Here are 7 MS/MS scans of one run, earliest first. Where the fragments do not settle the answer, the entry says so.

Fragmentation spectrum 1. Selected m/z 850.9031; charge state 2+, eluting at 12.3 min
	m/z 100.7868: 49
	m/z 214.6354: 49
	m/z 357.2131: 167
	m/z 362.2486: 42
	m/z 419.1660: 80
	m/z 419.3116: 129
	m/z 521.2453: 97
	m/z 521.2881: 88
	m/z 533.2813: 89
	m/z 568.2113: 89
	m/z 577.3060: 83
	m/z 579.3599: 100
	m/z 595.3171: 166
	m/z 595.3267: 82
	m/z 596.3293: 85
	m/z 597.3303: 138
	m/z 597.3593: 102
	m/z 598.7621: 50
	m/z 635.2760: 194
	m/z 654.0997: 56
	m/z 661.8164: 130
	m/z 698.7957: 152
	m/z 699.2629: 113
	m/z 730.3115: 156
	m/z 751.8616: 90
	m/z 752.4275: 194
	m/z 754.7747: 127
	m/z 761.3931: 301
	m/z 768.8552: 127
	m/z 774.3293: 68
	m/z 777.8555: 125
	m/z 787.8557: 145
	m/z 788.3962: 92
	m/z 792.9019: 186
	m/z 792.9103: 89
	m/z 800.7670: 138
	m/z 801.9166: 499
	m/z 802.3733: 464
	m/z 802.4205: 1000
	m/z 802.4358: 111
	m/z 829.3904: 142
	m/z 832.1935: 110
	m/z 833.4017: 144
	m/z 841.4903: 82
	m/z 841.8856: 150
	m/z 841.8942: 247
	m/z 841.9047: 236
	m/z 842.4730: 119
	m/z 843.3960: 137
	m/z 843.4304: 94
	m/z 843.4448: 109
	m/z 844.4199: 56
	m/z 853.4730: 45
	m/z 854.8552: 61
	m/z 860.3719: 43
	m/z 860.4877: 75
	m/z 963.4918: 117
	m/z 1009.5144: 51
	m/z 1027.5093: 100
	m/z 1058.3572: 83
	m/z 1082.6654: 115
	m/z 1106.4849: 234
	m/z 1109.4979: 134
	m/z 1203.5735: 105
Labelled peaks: 801.9166 [p-H3PO4 2+], 761.3931 [b7-H3PO4], 841.8942 [p-H2O 2+], 1106.4849 [y10], 357.2131 [b3], 595.3171 [b5], 730.3115 [y13 2+], 777.8555 [b14 2+], 521.2881 [y5], 577.3060 [b5-H2O]
Putative IDs:
1. KIDTHPS[Phospho]PSHSSTVK, probability 65%
2. KIDTHPSPS[Phospho]HSSTVK, probability 10%
3. other, probability 25%
Positional isomers that this scan does not fully resolve.

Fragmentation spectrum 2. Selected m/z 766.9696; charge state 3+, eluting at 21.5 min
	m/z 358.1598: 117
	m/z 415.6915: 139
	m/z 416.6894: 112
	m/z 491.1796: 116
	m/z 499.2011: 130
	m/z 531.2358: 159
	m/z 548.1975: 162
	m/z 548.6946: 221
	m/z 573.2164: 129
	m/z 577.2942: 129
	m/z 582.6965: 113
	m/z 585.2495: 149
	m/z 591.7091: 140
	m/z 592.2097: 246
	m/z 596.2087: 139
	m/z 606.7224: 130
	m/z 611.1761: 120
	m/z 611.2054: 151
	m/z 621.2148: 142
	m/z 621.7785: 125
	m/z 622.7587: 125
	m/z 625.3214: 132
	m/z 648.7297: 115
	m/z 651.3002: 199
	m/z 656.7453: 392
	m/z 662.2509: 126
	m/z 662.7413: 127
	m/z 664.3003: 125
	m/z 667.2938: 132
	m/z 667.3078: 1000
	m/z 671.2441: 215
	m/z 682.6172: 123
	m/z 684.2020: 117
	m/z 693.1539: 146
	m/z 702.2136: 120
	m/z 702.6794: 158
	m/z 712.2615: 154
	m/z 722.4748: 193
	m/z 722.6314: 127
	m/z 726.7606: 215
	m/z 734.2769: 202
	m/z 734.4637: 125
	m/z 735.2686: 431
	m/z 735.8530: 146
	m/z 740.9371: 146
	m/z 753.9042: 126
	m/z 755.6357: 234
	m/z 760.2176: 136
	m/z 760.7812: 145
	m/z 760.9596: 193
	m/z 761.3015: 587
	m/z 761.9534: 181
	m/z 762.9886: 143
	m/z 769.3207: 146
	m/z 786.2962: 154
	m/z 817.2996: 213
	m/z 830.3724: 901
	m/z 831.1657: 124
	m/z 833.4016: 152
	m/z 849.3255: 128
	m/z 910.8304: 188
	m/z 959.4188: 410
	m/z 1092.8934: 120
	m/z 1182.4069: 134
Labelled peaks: 667.3078 [y7], 830.3724 [y8], 761.3015 [p-NH3 3+], 735.2686 [b13 2+], 959.4188 [y9], 592.2097 [b5], 548.6946 [b9 2+ isotope], 726.7606 [b13-NH3 2+], 760.9596 [p-H2O 3+], 910.8304 [b16 2+], 548.1975 [b9 2+], 611.2054 [b11-H2O 2+], 591.7091 [b10 2+], 415.6915 [y8 2+], 1182.4069 [b10], 499.2011 [b9-H3PO4 2+], 849.3255 [b7], 582.6965 [b10-H2O 2+]
Putative IDs:
1. VS[Phospho]THSQEMDSGTEYGMGSSTK, probability 35%
2. VSTHS[Phospho]QEMDSGTEYGMGSSTK, probability 35%
3. VST[Phospho]HSQEMDSGTEYGMGSSTK, probability 15%
Positional isomers that this scan does not fully resolve.
Organism: Homo sapiens

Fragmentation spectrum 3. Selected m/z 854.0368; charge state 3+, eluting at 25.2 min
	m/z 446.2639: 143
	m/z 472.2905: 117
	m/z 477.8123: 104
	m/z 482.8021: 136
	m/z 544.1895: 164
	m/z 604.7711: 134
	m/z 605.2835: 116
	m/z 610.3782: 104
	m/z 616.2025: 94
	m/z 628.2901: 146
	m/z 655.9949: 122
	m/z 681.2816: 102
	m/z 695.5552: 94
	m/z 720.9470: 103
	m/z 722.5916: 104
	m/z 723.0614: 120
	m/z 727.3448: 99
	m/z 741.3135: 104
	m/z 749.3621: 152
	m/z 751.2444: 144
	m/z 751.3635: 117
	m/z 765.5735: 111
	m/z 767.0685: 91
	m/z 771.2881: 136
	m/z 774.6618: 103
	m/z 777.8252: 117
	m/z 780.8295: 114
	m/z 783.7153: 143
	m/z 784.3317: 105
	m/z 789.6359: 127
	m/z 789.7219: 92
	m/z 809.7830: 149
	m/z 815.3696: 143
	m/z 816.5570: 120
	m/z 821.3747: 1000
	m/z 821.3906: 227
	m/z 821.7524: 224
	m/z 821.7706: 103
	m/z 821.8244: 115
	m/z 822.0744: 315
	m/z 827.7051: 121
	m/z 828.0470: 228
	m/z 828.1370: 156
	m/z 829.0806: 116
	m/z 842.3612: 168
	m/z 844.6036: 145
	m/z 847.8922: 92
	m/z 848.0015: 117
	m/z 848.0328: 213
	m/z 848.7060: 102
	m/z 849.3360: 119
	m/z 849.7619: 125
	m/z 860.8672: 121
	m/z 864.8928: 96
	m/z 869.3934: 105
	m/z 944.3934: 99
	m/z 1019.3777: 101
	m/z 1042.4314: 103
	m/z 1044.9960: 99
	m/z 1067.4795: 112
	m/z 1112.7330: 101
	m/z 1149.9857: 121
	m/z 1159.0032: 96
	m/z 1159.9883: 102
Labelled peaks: 821.3747 [p-H3PO4 3+], 848.0328 [p-H2O 3+], 446.2639 [y4], 604.7711 [b10 2+], 1149.9857 [b19 2+], 1067.4795 [y9-NH3], 741.3135 [y12 2+]
Putative IDs:
1. LEGEHERDLES[Phospho]TSRDS[Phospho]LALDK, probability 15%
2. LEGEHERDLES[Phospho]TS[Phospho]RDSLALDK, probability 15%
3. LEGEHERDLESTS[Phospho]RDS[Phospho]LALDK, probability 10%
4. LEGEHERDLEST[Phospho]S[Phospho]RDSLALDK, probability 5%
5. other, probability 55%
Positional isomers that this scan does not fully resolve.

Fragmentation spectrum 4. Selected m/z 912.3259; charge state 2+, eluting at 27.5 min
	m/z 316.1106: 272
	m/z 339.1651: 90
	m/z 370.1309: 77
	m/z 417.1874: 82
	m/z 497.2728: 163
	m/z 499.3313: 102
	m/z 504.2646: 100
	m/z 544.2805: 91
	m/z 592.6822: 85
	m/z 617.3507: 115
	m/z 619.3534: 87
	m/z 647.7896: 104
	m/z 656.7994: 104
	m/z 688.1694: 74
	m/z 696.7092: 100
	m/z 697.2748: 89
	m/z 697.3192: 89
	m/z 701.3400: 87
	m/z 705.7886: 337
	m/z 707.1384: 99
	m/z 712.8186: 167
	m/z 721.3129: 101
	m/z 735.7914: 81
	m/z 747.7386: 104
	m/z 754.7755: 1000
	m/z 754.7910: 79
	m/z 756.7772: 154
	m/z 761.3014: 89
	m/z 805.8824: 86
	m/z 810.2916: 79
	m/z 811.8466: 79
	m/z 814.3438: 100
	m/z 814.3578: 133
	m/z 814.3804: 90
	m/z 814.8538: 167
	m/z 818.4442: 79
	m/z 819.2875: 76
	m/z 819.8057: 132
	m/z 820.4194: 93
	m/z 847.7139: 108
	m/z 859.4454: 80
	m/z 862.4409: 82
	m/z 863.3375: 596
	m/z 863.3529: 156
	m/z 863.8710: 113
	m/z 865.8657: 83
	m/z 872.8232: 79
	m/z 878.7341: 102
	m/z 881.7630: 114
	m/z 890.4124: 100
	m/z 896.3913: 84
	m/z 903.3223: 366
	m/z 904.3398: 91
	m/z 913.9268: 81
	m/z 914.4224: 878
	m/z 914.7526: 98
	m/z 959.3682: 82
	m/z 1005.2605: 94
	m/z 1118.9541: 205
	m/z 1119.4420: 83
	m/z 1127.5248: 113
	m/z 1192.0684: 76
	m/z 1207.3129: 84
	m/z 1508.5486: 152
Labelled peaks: 754.7755 [y12 2+], 863.3375 [p-H3PO4 2+], 903.3223 [p-H2O 2+], 705.7886 [y12-H3PO4 2+], 316.1106 [b3], 1508.5486 [y12], 617.3507 [y5], 504.2646 [y4], 1207.3129 [b10], 810.2916 [y13-H2O 2+], 819.2875 [y13 2+]
Putative IDs:
1. ADEPSS[Phospho]EES[Phospho]DLEIDK, probability 55%
2. ADEPS[Phospho]SEES[Phospho]DLEIDK, probability 25%
3. ADEPS[Phospho]S[Phospho]EESDLEIDK, probability 10%
Positional isomers that this scan does not fully resolve.

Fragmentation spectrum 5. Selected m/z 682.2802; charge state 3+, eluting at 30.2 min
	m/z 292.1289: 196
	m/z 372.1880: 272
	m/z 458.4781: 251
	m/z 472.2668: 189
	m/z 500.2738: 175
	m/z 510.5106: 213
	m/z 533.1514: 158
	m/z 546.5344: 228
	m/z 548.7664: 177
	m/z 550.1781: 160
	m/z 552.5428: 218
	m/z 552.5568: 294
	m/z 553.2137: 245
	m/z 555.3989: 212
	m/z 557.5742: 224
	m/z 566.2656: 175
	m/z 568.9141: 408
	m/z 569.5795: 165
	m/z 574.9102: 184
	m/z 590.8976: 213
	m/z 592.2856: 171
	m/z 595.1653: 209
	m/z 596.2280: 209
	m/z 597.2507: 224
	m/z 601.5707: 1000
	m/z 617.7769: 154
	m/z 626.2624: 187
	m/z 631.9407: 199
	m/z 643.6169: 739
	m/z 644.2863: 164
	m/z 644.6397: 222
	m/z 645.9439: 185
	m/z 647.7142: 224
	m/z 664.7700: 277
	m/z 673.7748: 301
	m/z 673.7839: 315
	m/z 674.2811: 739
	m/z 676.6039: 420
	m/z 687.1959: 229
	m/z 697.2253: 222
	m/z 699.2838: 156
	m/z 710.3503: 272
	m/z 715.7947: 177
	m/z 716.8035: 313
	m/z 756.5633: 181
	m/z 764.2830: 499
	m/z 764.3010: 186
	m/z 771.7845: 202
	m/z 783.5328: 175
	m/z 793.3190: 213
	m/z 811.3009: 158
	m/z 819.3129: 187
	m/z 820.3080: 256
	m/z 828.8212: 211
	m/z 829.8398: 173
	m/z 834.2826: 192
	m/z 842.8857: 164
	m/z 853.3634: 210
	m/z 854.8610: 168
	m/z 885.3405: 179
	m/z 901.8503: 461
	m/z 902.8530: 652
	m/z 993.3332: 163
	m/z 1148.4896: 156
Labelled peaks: 601.5707 [y15 3+], 764.2830 [y13 2+], 901.8503 [y15 2+], 676.6039 [p-NH3 3+], 664.7700 [y12-H3PO4 2+], 372.1880 [b3-H2O], 552.5428 [y14 3+], 819.3129 [y14-H2O 2+]
Putative IDs:
1. ELFQTPGHTEES[Phospho]MTDDK, probability 35%
2. ELFQT[Phospho]PGHTEESMTDDK, probability 20%
3. other, probability 45%
Positional isomers that this scan does not fully resolve.

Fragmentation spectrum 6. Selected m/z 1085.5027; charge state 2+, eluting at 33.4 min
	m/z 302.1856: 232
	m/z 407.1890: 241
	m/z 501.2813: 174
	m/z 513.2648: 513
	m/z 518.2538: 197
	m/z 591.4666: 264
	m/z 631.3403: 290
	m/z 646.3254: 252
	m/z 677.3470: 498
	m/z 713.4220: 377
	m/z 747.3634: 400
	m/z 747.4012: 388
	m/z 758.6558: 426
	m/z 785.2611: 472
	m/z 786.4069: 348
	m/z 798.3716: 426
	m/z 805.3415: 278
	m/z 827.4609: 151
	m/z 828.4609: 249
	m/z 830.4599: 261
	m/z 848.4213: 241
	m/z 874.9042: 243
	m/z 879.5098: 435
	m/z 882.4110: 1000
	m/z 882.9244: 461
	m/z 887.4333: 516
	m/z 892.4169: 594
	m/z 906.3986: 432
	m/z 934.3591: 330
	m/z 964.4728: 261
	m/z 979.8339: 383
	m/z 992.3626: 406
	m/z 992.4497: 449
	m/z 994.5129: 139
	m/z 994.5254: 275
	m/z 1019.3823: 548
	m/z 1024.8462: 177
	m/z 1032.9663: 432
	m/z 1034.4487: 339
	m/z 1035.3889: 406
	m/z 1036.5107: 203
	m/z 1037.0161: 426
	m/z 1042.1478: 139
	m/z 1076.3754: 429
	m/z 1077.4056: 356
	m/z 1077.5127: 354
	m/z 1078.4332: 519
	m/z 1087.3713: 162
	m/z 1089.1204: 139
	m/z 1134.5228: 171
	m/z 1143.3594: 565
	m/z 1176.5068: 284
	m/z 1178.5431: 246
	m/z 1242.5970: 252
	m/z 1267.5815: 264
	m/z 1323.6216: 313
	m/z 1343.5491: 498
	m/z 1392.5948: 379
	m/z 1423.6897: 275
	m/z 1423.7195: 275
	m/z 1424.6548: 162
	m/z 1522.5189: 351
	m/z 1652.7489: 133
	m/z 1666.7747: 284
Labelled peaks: 882.4110 [y18 2+], 887.4333 [b10-H2O], 1343.5491 [b14], 992.4497 [b11], 1032.9663 [y21-H2O 2+], 798.3716 [y16 2+], 1037.0161 [p-H3PO4 2+ isotope], 747.3634 [b8], 631.3403 [y6], 1666.7747 [y17], 994.5254 [y10-NH3], 964.4728 [a11], 1178.5431 [y11], 407.1890 [b4], 848.4213 [b9], 1036.5107 [p-H3PO4 2+], 518.2538 [y5], 827.4609 [y8], 1652.7489 [b17]
Putative IDs:
1. SAFTPATATGSS[Phospho]PSPVLGQGEK, probability 75%
2. SAFTPATATGSSPS[Phospho]PVLGQGEK, probability 15%
Positional isomers that this scan does not fully resolve.
Organism: Homo sapiens

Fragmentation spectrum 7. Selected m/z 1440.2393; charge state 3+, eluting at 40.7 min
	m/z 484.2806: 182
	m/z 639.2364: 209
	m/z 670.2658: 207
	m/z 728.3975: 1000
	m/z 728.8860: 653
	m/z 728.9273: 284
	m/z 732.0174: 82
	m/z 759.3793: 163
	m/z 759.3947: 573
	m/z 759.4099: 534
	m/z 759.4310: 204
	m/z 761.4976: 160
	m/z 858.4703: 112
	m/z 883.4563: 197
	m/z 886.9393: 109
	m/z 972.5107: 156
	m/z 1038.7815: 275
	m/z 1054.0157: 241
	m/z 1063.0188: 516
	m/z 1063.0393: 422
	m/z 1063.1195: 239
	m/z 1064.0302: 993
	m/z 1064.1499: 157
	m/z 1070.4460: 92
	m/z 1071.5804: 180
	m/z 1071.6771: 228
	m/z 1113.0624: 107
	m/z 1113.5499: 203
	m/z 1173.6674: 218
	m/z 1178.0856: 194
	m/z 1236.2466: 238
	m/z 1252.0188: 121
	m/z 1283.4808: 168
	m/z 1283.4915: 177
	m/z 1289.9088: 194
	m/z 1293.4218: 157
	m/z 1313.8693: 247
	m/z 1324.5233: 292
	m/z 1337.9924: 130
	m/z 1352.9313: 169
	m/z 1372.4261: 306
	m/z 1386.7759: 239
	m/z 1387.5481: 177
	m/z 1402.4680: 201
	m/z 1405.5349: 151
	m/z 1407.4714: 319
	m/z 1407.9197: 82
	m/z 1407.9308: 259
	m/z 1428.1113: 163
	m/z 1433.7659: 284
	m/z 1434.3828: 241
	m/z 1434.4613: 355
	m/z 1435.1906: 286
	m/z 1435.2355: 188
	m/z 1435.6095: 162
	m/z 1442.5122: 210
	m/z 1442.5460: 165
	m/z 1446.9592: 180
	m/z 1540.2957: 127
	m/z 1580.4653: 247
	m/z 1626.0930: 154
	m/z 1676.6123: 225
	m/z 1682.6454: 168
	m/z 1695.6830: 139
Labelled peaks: 728.3975 [y14 2+], 759.3947 [y7], 1063.0188 [y20 2+], 1435.1906 [y26 2+], 1054.0157 [y20-H2O 2+], 1071.5804 [y10], 972.5107 [y9], 858.4703 [y8]
Putative IDs:
1. DETEYEYS[Phospho]GS[Phospho]EEEEEEVPEQEGEPSSIVNVPGESTLR, probability 15%
2. DET[Phospho]EYEYS[Phospho]GSEEEEEEVPEQEGEPSSIVNVPGESTLR, probability 10%
3. DET[Phospho]EYEYSGS[Phospho]EEEEEEVPEQEGEPSSIVNVPGESTLR, probability 10%
4. DETEY[Phospho]EY[Phospho]SGSEEEEEEVPEQEGEPSSIVNVPGESTLR, probability 5%
5. other, probability 60%
Positional isomers that this scan does not fully resolve.

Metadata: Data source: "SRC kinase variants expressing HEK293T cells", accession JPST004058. The sample originates from Homo sapiens. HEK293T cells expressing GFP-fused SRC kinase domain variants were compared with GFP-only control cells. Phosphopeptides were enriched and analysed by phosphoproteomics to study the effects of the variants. The sample: strain: HEK293T; material: cell lysate; extract: TiO2 phosphopeptide enrichment; genotype: GFP only (control). Proteins were digested with trypsin.